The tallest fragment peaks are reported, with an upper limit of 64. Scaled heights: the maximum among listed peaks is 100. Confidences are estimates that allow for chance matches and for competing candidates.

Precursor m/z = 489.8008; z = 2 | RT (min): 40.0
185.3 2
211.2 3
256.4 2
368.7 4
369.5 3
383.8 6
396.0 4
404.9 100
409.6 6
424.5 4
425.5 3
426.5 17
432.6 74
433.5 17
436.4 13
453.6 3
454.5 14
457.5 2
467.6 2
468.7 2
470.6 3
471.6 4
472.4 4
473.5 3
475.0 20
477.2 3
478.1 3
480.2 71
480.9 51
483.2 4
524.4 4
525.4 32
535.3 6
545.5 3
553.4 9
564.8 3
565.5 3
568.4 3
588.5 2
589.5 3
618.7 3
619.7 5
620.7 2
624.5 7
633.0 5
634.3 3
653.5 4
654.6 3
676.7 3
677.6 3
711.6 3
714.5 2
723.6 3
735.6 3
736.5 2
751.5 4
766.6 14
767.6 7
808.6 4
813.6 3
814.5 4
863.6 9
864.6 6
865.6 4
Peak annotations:
185.3  y1
256.4  y2
426.5  y4
525.4  y5
624.5  y6
711.6  y7
808.6  y8
404.9  y8++
454.5  b5
553.4  b6
723.6  b8
436.4  b5-H2O
766.6  a9
480.9  precursor-H2O++
Sequences that fit:
* LGPSVVGLAR(+10) (prob. 99%)
Molecular formula: C37[13C]6H77N9[15N]4O12 | Precursor mass error: -2.7 ppm | Organism: Homo sapiens | Stretches of unproven order: L1-G2, G7-L8

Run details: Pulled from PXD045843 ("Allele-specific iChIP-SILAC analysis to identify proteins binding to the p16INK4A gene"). The specimen is from Homo sapiens. Experimental condition: strain: HCT116; material: cells; treatment: anti-FLAG immunoprecipitation (iChIP of p16INK4A locus). Peptides were generated by digestion with trypsin. How were the spectra acquired? On LTQ Orbitrap Velos, using CID. MS2 resolution: low (0.5 m/z tolerance).